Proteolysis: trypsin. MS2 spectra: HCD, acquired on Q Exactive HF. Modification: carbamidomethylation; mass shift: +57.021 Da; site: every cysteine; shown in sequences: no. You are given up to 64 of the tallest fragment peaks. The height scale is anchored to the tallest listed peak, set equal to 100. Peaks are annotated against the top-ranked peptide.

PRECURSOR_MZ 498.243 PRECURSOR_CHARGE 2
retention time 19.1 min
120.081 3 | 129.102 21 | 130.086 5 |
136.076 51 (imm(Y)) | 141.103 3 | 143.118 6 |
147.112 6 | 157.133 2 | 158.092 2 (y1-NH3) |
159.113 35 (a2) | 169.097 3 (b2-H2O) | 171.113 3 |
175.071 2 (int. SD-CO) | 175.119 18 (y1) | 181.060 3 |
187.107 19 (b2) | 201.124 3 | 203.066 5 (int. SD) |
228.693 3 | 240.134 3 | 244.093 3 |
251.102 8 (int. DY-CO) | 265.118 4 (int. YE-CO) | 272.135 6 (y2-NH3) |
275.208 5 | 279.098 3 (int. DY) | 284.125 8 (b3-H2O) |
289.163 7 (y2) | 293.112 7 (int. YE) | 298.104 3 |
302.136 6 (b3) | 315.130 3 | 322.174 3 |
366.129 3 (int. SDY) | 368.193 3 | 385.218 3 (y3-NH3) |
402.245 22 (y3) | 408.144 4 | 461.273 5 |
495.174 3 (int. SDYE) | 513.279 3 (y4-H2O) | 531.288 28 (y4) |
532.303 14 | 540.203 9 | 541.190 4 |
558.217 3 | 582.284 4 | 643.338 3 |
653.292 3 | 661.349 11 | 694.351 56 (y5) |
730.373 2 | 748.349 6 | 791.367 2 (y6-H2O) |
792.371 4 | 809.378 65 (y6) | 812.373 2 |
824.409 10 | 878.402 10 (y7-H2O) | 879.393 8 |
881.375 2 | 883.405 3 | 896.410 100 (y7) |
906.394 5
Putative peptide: VSDYELNR 99%
PTMs: none
Monoisotopic mass: 994.4720 Da
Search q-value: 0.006
Residues the ladder does not order: none